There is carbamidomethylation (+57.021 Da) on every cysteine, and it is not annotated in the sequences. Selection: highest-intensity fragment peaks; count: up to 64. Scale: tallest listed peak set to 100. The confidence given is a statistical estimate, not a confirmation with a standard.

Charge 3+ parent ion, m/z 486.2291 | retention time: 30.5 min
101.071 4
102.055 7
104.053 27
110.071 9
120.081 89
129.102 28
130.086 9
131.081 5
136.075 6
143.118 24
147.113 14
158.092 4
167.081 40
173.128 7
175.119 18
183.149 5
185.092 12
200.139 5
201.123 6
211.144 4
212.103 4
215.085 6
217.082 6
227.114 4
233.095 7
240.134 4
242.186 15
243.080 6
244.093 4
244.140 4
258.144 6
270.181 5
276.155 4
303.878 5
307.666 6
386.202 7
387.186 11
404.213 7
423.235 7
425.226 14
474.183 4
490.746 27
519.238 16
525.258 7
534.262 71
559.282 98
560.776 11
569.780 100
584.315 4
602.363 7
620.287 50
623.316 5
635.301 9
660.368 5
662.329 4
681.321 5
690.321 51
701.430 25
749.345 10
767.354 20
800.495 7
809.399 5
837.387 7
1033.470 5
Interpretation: SRVTDMFTDQEK
Est. probability: 99%
Formula: C60H97N17O23S; Precursor mass error: -0.6 ppm; Cleavages seen: 8 of 11; Protein match: Coiled-coil domain-containing protein 90B, mitochondrial (CCDC90B, Q9GZT6); Residues: 175-186; Precursor neutral mass: 1455.665 Da; Residues the ladder does not order: S1-R2, V3-D5
Ions assigned: y1 (147.113); y2 (276.155); y3 (404.213); y4 (519.238); y5 (620.287); y6 (767.354); b2 (244.140); b5 (559.282); b6 (690.321); b7 (837.387); y1-H2O (129.102); y1-NH3 (130.086); y2-H2O (258.144); y3-H2O (386.202); y3-NH3 (387.186); y6-H2O (749.345); b2-NH3 (227.114); a6 (662.329); a7 (809.399); internal-VT-CO (173.128); internal-VT (201.123); internal-TD (217.082); internal-DQ (244.093); internal-TDQE (474.183); imm Q (101.071); imm E (102.055); imm M (104.053); imm F (120.081)

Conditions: Biological source: Homo sapiens. The proteins had been digested by trypsin. Spectra from Q Exactive, fragmentation method HCD.